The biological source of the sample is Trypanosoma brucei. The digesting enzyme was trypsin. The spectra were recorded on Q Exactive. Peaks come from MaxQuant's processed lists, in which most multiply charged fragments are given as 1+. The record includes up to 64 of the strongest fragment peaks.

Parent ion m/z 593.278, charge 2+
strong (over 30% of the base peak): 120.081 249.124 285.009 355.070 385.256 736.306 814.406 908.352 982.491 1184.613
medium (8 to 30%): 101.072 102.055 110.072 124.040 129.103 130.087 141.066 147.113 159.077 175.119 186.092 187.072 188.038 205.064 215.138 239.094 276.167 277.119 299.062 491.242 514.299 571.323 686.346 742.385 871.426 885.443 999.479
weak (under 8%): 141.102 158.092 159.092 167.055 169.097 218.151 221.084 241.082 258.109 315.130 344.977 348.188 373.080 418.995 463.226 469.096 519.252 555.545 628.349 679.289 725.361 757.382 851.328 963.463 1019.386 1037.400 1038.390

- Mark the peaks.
  Imm-Q at 101.072; Imm-E at 102.055; y1-NH3+ at 158.092; a2+ at 159.077; y1+ at 175.119; b2+ at 187.072; b3+ at 315.130; y3+ at 385.256; y8-H2O++ at 491.242; y4+ at 514.299; y6-NH3+ at 725.361; y6+ at 742.385; y7+ at 871.426; y8+ at 999.479

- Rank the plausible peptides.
  GEQENNEPIR, very strong

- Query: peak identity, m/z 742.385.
  What appears at m/z 742.385 is y6+, namely the last 6 residues (NNEPIR), charge 1+.